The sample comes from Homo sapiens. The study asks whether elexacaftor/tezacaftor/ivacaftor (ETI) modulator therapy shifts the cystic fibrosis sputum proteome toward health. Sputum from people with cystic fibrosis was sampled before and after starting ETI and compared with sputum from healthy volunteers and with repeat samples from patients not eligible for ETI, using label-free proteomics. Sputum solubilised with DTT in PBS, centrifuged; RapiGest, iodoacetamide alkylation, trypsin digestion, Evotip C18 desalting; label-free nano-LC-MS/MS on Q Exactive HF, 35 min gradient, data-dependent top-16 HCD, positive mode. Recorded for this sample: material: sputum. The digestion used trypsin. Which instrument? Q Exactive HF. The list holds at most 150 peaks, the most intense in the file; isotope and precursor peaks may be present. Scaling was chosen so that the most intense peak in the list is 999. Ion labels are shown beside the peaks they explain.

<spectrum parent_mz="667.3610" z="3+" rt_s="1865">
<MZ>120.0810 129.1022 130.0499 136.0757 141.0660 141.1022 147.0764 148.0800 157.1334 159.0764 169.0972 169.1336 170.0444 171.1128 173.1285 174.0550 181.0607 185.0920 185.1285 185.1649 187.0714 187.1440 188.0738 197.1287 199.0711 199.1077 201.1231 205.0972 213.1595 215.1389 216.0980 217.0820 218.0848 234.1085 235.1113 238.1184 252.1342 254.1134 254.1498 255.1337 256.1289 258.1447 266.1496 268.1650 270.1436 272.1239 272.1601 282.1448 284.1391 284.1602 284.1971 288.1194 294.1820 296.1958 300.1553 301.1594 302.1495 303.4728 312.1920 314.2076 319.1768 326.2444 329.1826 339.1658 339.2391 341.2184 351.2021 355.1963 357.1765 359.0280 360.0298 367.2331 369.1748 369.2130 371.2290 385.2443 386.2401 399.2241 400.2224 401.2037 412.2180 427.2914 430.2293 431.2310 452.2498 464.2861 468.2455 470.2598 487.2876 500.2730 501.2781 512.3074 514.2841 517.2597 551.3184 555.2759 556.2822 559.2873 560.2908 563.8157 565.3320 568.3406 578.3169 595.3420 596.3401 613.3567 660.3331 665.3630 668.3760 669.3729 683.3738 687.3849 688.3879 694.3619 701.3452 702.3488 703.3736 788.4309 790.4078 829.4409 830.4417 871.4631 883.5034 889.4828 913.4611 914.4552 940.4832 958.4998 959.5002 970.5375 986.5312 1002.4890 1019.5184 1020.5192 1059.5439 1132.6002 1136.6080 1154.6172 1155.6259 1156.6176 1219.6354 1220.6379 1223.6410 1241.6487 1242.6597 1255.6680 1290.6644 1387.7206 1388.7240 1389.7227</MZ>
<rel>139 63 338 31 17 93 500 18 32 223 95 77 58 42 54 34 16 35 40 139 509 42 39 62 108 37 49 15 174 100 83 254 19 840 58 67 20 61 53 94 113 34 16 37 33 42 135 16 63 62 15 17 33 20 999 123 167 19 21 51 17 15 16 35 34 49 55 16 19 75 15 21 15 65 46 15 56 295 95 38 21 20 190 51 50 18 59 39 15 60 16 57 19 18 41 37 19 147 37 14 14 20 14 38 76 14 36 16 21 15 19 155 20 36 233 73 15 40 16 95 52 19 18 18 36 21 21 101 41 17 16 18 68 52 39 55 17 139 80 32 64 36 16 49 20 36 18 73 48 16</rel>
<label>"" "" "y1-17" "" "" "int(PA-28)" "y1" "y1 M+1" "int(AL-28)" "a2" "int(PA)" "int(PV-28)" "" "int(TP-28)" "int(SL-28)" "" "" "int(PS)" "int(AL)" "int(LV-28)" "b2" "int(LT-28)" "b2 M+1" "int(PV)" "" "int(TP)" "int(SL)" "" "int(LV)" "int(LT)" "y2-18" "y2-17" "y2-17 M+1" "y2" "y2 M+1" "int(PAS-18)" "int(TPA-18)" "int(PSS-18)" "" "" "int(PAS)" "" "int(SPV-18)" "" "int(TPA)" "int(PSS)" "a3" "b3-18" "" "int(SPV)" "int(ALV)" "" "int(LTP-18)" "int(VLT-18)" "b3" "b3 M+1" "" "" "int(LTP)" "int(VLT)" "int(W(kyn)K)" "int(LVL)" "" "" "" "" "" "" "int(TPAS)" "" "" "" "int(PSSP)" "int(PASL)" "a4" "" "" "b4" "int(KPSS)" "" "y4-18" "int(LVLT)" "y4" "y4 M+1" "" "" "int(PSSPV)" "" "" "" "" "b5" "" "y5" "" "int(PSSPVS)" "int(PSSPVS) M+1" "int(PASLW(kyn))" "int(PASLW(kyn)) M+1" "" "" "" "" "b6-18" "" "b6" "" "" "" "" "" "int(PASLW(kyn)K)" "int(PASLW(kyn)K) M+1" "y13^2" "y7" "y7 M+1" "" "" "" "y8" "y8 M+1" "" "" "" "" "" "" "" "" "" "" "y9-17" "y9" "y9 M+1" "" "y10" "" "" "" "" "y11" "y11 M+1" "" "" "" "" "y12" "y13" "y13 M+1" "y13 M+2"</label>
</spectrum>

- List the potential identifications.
  DALVLTPASLW(kyn)KPSSPVSQ
Confidence: probable

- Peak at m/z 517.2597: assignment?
  The peak at m/z 517.2597 belongs to y5, i.e. the last 5 residues (SPVSQ), charge 1+.

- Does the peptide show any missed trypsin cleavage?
  No missed cleavages.